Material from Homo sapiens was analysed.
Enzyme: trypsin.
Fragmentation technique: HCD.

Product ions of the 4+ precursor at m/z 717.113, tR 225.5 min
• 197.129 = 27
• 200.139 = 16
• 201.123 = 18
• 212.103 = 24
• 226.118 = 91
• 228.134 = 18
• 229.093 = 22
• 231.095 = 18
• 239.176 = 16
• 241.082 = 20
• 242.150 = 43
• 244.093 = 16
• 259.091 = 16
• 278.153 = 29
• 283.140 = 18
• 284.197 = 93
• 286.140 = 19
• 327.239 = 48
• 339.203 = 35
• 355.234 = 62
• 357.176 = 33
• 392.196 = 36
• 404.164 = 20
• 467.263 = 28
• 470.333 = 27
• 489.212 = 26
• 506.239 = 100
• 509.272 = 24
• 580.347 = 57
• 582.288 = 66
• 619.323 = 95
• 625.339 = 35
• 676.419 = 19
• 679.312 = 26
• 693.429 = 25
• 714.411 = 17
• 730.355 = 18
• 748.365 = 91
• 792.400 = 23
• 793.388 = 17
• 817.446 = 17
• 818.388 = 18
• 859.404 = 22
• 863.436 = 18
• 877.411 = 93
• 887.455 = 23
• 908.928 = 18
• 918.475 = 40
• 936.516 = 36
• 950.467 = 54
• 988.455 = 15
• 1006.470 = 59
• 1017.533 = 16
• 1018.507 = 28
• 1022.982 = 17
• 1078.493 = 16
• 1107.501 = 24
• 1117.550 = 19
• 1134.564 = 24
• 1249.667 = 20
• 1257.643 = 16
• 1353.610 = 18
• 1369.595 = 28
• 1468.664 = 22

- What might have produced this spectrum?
  LGLAPQIQDLYGKVDFTEEEINNMK, probability 0.99

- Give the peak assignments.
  [(200.139, "internal IN-CO"), (226.118, "internal PQ"), (228.134, "internal IN"), (229.093, "internal NN"), (241.082, "internal EE-H2O"), (242.150, "internal QI"), (244.093, "internal QD"), (259.091, "internal EE"), (278.153, "y(2)"), (284.197, "b(3)"), (327.239, "a(4)"), (339.203, "internal PQI"), (355.234, "b(4)"), (357.176, "internal IQD"), (392.196, "y(3)"), (467.263, "internal PQIQ"), (489.212, "y(4)-NH3"), (506.239, "y(4)"), (580.347, "b(6)"), (582.288, "internal PQIQD"), (619.323, "y(5)"), (693.429, "b(7)"), (730.355, "y(6)-H2O"), (748.365, "y(6)"), (818.388, "y(14)-H2O++"), (859.404, "y(7)-H2O"), (877.411, "y(7)"), (908.928, "y(15)++"), (936.516, "b(9)"), (1022.982, "y(17)++"), (1078.493, "y(18)-NH3++"), (1107.501, "y(9)"), (1369.595, "y(11)"), (1468.664, "y(12)")]

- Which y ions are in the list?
  y2, y3, y4, y5, y6, y7, y9, y11, y12, y15 and y17.

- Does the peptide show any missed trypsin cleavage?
  Yes; the enzyme missed 1, after K13.

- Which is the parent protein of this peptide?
  Ras GTPase-activating-like protein IQGAP1 (IQGAP1, P46940), residues 162 to 186.